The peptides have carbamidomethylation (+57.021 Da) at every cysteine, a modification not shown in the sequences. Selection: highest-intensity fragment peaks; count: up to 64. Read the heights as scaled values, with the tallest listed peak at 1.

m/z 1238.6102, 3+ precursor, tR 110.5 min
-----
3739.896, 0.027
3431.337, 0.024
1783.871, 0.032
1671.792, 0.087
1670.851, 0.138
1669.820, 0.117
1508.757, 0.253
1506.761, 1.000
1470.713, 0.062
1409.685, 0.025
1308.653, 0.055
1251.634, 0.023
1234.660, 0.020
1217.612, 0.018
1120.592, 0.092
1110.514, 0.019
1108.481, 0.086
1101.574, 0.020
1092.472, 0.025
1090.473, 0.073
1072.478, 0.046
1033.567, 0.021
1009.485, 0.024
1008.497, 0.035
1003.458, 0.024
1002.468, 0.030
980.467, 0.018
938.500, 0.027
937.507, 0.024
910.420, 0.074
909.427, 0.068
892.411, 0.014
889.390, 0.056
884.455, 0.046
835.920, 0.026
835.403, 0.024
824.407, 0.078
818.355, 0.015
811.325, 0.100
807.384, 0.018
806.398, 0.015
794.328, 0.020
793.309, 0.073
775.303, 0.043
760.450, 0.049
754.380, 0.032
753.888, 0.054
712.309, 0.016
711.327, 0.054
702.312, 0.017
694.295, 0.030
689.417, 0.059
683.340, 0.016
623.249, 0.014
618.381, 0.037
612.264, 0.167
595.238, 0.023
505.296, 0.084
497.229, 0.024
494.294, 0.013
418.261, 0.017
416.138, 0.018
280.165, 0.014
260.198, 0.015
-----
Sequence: LADCYSTPSLPVANDDVLLYPTGMSCIAAISSAIK (good, 90%)
Mods: only the fixed ones
Precursor mass error: +1.3 ppm
Intensity explained: 57%
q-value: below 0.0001
Organism: Sordaria macrospora
Order not fixed by the main ion series: L1-Y5, S6-T7, P8-L10, P11-L19, C26-I27, S32-A33, I34-K35
Peaks accounted for: 260.198 [y2], 416.138 [int. ANDD], 418.261 [y4], 494.294 [int. PSLPV], 505.296 [y5], 612.264 [int. PVANDD], 618.381 [y6], 623.249 [b5], 689.417 [y7], 753.888 [y15^2], 760.450 [y8], 793.309 [b7-18], 811.325 [b7], 835.403 [y16^2], 1033.567 [y10], 1090.473 [b10-18], 1108.481 [b10], 1120.592 [y11], 1251.634 [y12], 1308.653 [y13], 1409.685 [y14], 1506.761 [y15], 1669.820 [y16]

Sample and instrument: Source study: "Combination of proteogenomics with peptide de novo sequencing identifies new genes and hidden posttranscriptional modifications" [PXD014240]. The sample originates from Sordaria macrospora. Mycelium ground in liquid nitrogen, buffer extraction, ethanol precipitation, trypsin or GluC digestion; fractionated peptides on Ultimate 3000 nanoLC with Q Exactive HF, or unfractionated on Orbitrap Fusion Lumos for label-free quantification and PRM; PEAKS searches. Recorded for this sample: strain: R19027 (wild type); genotype: wild type; genome: PRJNA391581; material: mycelium; time: 7 days; medium: BMM liquid medium; method: trypsin digestion, pH 8. For digestion, trypsin was used.